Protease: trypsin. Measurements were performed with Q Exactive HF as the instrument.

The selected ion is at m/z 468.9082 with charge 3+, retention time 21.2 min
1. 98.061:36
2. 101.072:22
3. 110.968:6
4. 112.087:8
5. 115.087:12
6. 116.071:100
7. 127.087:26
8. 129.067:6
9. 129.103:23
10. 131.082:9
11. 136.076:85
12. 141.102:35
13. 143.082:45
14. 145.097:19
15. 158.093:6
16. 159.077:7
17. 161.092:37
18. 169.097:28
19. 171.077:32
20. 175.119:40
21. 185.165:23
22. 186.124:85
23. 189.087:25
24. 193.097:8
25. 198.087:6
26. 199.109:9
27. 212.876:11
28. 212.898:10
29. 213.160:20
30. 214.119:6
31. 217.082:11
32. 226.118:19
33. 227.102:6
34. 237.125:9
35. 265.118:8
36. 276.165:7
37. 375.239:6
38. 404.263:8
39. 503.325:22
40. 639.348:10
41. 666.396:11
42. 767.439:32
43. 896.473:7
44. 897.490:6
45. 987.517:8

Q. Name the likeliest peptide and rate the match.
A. STAGTGYTYVTRK (0.99)

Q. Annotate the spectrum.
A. immonium R-NH3 112.087 | y1-H2O 129.103 | immonium Y 136.076 | a2 161.092 | b2-H2O 171.077 | b2 189.087 | y3 404.263 | y4 503.325 | y5 666.396 | y6 767.439 | y8 987.517

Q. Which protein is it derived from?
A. Large ribosomal subunit protein bL33 (rpmG, A0A147F100, Microbacterium testaceum), residues 16 to 28.

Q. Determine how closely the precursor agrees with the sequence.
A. A theoretical m/z of 468.9088 puts the error at -1.2 ppm.